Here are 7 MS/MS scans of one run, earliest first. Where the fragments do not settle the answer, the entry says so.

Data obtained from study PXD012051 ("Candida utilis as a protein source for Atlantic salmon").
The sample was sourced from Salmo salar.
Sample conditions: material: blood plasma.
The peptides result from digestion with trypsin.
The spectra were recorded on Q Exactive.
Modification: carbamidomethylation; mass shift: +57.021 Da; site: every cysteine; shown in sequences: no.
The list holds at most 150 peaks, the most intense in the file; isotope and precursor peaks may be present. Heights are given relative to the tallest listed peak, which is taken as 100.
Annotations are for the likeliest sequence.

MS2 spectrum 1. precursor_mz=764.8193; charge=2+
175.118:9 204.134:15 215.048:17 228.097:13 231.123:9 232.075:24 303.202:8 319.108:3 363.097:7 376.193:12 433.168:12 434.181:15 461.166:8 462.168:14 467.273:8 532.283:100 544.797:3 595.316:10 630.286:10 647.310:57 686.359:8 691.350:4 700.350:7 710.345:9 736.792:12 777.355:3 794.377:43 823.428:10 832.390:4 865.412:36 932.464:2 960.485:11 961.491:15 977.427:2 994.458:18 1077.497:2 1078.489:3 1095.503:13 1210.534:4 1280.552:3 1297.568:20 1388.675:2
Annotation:
175.118	y1 +R
376.193	y3 +SN
532.283	y5 +GV
647.310	y6 +N(deam)
794.377	y7 +F
865.412	y8 +A
994.458	y9 +E
1095.503	y10 +T
1210.534	y11 +D
1297.568	y12 +S
232.075	b2 +AC
319.108	b3 +S
630.286	y6-NH3
777.355	y7-NH3
977.427	y9-NH3
1077.497	y10-H2O
1078.489	y10-NH3
363.097	int(CSD)
Likeliest peptide: ACSDTEAFN(deam)GVSNR (near certain)
Formula: C60H93N19O26S; Calculated mass: 1527.6260 Da; Residues whose order the peaks leave open: A1-C2, G10-V11, S12-N13

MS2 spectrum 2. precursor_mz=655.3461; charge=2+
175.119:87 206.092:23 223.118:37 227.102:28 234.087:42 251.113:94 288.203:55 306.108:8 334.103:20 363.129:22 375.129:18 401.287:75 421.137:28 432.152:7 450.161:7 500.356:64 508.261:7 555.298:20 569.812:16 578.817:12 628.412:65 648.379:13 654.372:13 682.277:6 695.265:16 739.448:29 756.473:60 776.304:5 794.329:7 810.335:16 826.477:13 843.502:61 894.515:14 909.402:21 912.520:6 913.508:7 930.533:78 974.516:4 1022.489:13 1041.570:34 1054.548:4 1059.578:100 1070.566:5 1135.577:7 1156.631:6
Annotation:
175.119	y1 +R
288.203	y2 +L
401.287	y3 +I
500.356	y4 +V
628.412	y5 +Q
756.473	y6 +Q
843.502	y7 +S
930.533	y8 +S
1059.578	y9 +E
1156.631	y10 +P
578.817	y10²⁺
251.113	b2 +H(ox)P
682.277	b6
810.335	b7 +Q
909.402	b8 +V
1022.489	b9 +I
1135.577	b10 +L
739.448	y6-NH3
826.477	y7-NH3
912.520	y8-H2O
913.508	y8-NH3
1041.570	y9-H2O
569.812	y10-H2O²⁺
223.118	a2
227.102	int(PE)
Likeliest peptide: H(ox)PESSQQVILR (likely)

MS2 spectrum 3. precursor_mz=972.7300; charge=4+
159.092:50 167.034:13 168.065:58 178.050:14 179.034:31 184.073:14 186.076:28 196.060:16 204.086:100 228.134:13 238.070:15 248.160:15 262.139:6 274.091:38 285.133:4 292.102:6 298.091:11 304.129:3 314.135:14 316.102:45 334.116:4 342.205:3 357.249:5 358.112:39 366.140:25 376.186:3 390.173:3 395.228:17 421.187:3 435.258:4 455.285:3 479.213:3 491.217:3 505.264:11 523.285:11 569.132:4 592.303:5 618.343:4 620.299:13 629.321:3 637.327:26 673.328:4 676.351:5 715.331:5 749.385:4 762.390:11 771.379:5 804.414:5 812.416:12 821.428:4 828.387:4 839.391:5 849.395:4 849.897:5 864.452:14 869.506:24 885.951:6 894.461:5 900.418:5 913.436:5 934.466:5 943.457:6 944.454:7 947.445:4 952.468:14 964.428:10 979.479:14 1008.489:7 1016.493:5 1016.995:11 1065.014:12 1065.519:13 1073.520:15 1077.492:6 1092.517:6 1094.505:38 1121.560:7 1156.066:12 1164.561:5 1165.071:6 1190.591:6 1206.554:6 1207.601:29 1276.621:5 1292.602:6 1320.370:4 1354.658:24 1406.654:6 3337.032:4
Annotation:
248.160	y2 +TK
395.228	y3 +F
523.285	y4 +Q
637.327	y5 +N
864.452	y7 +NI
979.479	y8 +D
1094.505	y9 +D
1207.601	y10 +L
1354.658	y11 +F
894.461	b15²⁺
1016.493	b17²⁺ +DE
1073.520	b18²⁺ +N
1164.561	b29³⁺
620.299	y5-NH3
1077.492	y9-NH3
676.351	b11-H2O²⁺
762.390	b13-H2O²⁺
812.416	b14-NH3²⁺
885.951	b15-NH3²⁺
943.457	b16-NH3²⁺
1065.014	b18-NH3²⁺
376.186	int(FLD)
390.173	int(NQF)
421.187	int(SWF)
159.092	imm W
1016.995	b17²⁺ iso1
1065.519	b18-NH3²⁺ iso1
Likeliest peptide: QKNVNKEFHMLATVFDENLSWFLDDNINQFTK via the M+2 peak (very likely)
Formula: C176H261N45O53S; Calculated mass: 3884.8832 Da; Residues whose order the peaks leave open: Q1-F15, D16-E17, L19-W21, N26-I27, T31-K32

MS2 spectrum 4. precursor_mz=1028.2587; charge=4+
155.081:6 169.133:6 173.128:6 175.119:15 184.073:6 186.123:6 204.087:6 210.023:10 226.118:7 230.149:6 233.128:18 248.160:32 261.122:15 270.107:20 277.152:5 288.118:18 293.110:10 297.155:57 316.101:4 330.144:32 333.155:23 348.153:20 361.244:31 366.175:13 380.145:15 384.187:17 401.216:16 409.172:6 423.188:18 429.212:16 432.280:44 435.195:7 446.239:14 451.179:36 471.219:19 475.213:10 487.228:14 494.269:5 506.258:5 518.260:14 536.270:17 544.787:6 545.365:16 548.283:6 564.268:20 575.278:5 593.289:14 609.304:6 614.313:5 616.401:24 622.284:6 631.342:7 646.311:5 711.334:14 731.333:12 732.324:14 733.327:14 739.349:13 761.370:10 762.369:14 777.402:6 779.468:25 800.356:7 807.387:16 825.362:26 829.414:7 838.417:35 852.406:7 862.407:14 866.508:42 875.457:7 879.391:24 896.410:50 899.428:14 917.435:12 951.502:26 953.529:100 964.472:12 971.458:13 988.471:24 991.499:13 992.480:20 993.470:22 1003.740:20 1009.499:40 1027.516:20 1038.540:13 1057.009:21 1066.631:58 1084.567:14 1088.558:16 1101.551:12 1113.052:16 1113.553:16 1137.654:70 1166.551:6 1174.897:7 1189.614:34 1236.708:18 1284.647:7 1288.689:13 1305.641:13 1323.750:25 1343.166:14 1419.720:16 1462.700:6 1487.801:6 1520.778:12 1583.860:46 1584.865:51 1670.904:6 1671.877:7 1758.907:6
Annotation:
175.119	y1 +R
494.269	y4 +GYV
739.349	y6 +NM
838.417	y7 +V
951.502	y8 +L
1088.558	y9 +H
544.787	y9²⁺
1189.614	y10 +T
1288.689	y11 +V
1419.720	y12 +M
1520.778	y13 +T
829.414	y14²⁺ +H
1113.052	y19²⁺
1284.647	y22²⁺ +TNK
1174.897	y30³⁺
964.472	y33⁴⁺ +FGQ
401.216	b4
536.270	y9-NH3²⁺
169.133	a2
1113.553	y19²⁺ iso1
Likeliest peptide: VPGFGQTYSVEFLDTNKLSGYFHTMVTHLVNMGYVR via the M+2 peak (very likely)
Formula: C188H279N47O53S2; Calculated mass: 4107.0023 Da; Residues whose order the peaks leave open: V1-G3, G5-Q6, T7-D14, T15-K17, L18-F22, N31-M32, G33-V35

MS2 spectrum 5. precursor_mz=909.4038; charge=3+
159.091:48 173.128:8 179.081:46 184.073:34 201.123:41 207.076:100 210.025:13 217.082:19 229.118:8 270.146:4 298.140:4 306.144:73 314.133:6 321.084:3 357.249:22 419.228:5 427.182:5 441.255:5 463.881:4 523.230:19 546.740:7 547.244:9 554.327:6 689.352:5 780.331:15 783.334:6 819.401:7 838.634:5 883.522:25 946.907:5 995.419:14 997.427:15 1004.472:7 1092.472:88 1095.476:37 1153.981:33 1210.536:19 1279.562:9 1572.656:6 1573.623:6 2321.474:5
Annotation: no assignments
Likeliest peptide: not identified

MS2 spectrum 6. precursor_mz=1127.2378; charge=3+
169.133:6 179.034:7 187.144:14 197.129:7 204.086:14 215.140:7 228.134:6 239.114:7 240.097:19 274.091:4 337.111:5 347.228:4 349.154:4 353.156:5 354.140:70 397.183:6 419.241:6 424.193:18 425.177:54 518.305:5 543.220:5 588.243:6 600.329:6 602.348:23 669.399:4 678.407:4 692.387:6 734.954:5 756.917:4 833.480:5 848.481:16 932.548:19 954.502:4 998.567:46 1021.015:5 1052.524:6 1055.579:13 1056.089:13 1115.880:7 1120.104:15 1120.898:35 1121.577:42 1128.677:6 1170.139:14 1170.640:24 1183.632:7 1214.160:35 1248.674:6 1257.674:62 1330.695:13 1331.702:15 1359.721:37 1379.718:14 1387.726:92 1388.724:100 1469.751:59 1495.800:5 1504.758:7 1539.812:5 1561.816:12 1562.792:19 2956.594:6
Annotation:
600.329	y10²⁺
692.387	y12²⁺ +AL
756.917	y13²⁺ +Q(deam)
998.567	y18²⁺
1120.104	y20²⁺ +QD
1170.640	y21²⁺ +T
1214.160	y22²⁺ +S
1257.674	y23²⁺ +S
1359.721	y25²⁺ +GF
1469.751	y27²⁺ +YG
1495.800	y13-NH3
1248.674	y23-H2O²⁺
1379.718	y26-NH3²⁺
239.114	b2-H2O
240.097	b2-NH3
353.156	b3-H2O
354.140	b3-NH3
424.193	b4-H2O
425.177	b4-NH3
588.243	b5-NH3
1121.577	precursor-NH3³⁺
349.154	int(NAY)
Likeliest peptide: QQNAYGGFSSTQDTVVALQ(deam)ALALYSTRVFSR (likely); QQNAYGGFSSTQ(deam)DTVVALQALALYSTRVFSR (long shot)

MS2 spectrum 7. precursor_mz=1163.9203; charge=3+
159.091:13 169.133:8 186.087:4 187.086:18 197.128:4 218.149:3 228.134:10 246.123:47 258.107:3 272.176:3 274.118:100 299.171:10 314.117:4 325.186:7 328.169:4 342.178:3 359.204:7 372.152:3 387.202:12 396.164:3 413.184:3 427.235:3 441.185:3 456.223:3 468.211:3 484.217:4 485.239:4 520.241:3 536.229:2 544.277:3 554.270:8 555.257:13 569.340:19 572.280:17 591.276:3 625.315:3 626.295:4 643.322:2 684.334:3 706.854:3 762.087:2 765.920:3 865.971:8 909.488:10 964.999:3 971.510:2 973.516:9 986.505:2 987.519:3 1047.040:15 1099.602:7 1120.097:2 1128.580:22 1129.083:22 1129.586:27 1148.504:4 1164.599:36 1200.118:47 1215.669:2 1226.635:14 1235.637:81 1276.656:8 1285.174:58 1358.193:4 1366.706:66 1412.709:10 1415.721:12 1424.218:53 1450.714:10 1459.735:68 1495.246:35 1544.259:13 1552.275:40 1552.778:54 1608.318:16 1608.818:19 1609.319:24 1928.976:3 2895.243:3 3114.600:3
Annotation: no assignments
Likeliest peptide: unknown